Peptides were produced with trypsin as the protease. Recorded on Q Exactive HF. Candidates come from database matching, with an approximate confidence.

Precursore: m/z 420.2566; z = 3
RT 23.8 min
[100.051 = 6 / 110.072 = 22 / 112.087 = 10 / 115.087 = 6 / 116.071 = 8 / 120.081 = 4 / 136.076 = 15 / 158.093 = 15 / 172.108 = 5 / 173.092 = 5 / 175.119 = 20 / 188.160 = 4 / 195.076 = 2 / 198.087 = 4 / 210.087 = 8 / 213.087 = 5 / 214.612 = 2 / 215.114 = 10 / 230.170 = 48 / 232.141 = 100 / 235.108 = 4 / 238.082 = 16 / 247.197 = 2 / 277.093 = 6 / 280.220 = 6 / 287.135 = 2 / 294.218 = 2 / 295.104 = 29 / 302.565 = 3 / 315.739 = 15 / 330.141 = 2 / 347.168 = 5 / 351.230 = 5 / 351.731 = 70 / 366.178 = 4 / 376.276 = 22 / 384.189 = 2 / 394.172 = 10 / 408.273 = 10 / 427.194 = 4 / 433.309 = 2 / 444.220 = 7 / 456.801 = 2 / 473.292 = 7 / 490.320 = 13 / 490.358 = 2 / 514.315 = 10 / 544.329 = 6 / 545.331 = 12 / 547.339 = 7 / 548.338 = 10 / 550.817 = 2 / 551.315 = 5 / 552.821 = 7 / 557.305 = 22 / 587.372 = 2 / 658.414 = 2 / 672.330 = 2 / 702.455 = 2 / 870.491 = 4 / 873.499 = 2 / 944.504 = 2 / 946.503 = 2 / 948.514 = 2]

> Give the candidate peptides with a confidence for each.
#1 (tmt)-K(tmt)DLPDGR (prob. 99%)

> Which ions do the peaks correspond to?
175.119 -> y1; 232.141 -> y2; 347.168 -> y3; 444.220 -> y4; 557.305 -> y5; 672.330 -> y6; 294.218 -> b1(2+); 702.455 -> b2; 351.731 -> b2(2+); 408.273 -> b3(2+); 456.801 -> b4(2+); 514.315 -> b5(2+); 158.093 -> y1-17; 215.114 -> y2-17; 330.141 -> y3-17; 427.194 -> y4-17; 213.087 -> internal PD; 112.087 -> immonium R-17; 230.170 -> whole tag